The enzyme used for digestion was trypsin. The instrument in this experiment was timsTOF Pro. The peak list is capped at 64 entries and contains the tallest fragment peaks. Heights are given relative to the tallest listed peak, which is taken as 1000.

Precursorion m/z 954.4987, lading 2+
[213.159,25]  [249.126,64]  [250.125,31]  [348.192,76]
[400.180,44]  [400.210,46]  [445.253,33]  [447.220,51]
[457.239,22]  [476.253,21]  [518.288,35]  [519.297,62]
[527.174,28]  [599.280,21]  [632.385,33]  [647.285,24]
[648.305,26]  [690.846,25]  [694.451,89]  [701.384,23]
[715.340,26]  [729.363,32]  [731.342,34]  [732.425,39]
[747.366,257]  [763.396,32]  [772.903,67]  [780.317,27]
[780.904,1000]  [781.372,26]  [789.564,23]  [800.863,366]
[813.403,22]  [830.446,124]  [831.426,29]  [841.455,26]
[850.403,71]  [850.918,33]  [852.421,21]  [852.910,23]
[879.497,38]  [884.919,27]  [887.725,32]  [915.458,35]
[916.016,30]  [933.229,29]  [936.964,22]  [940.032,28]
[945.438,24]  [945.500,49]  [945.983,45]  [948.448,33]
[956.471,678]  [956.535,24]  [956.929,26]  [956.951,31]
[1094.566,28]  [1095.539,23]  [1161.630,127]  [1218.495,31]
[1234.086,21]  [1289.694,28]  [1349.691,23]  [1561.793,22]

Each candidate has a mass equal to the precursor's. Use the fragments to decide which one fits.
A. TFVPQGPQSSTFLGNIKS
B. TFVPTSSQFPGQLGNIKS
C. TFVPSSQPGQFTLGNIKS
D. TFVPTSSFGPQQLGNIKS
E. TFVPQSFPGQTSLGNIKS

Answer: C, TFVPSSQPGQFTLGNIKS. Matched b and y fragment ions: 8 for A, 7 for B, 12 for C, 7 for D and 7 for E.

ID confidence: 99%
Assignments: 249.126: b2; 348.192: b3; 445.253: b4; 518.288: y5; 729.363: b7-18; 732.425: y7; 747.366: b7; 780.904: y15^2; 830.446: y16^2; 879.497: y8; 945.500: prec-18^2; 945.983: prec-17^2; 1161.630: y11; 1289.694: y12; 1561.793: b15